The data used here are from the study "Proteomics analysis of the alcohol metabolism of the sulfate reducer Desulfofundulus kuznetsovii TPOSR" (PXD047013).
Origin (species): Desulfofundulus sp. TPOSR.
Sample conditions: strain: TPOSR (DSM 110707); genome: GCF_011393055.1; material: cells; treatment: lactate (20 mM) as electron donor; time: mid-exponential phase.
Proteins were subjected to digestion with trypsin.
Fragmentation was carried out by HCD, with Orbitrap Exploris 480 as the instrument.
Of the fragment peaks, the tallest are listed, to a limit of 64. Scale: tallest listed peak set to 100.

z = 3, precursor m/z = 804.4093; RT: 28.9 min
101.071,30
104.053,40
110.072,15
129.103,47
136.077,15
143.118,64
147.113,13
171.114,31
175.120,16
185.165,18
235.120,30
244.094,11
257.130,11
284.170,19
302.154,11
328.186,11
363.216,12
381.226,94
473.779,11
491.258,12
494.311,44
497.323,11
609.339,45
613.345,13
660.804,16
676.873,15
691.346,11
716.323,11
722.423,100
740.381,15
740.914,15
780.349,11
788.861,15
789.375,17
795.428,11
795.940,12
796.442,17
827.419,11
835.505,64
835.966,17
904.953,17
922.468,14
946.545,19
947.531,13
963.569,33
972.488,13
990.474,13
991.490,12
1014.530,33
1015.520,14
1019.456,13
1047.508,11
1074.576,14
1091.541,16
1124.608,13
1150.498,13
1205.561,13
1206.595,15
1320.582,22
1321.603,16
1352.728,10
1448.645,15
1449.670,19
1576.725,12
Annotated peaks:
| m/z | ion |
|---|---|
| 722.423 | y6 |
| 381.226 | y3 |
| 835.505 | y7 |
| 143.118 | a2 |
| 129.103 | y1-H2O |
| 609.339 | y5 |
| 494.311 | y4 |
| 104.053 | imm(M) |
| 963.569 | y8 |
| 171.114 | b2 |
| 235.120 | internal PH |
| 101.071 | imm(Q) |
| 1320.582 | b12 |
| 284.170 | y2 |
| 946.545 | y8-NH3 |
| 904.953 | y15++ |
| 660.804 | b12++ |
| 788.861 | b14++ |
| 136.077 | imm(Y) |
| 110.072 | imm(H) |
| 740.381 | b7 |
| 1448.645 | b13 |
| 1205.561 | b11 |
| 990.474 | b9 |
| 147.113 | y1 |
| 1576.725 | b14 |
| 363.216 | y3-H2O |
| 716.323 | b13-NH3++ |
| 780.349 | b14-NH3++ |
| 302.154 | b3 |
| 244.094 | internal DQ |
| 827.419 | b8 |
| 473.779 | y8-NH3++ |
Best hit: GLMTTVHSYTNDQQILDLPHK
Posterior probability: 99%
PTMs: none
Chemical formula: C105H167N29O34S
Theoretical neutral mass: 2410.1951 Da
Precursor mass error: +4.5 ppm
Matched intensity: 67%
Bond coverage: 16 of 20
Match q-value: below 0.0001
Observed mass: 2410.206 Da